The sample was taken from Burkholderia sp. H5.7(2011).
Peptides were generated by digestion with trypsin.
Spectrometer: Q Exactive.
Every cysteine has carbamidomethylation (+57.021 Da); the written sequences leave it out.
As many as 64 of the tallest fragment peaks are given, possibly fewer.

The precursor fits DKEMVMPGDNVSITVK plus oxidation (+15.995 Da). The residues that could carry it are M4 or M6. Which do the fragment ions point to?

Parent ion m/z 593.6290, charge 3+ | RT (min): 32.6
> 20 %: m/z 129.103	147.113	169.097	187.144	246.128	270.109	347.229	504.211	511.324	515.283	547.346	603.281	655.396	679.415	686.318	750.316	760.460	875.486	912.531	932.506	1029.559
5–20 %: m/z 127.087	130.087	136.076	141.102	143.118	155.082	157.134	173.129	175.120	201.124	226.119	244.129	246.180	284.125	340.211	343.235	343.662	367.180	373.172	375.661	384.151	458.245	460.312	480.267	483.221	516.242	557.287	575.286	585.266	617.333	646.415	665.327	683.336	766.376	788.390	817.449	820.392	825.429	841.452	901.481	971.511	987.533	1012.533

Localization to M6 is in line with b4 at 504.211 and b5 at 603.281; localization to M4 is not. The residue carrying it is M6: DKEMVM[Oxidation]PGDNVSITVK.

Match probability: 0.99
Interpreted peaks: internal PG-CO at 127.09, y1-H2O at 129.10, y1-NH3 at 130.09, y1 at 147.11, internal PG at 155.08, internal SI-CO at 173.13, internal SI at 201.12, b2-H2O at 226.12, b2 at 244.13, y2 at 246.18, internal PGD at 270.11, y3 at 347.23, b3 at 373.17, b6++ at 375.66, internal PGDN at 384.15, y9-NH3++ at 458.25, y4 at 460.31, internal PGDNV at 483.22, b4 at 504.21, y10++ at 515.28, y5 at 547.35, a5 at 575.29, b5-H2O at 585.27, b5 at 603.28, y6 at 646.42, b6-CH4SO at 686.32, b6 at 750.32, y7 at 760.46, y8 at 875.49, y9 at 932.51, y10-NH3 at 1012.53, y10 at 1029.56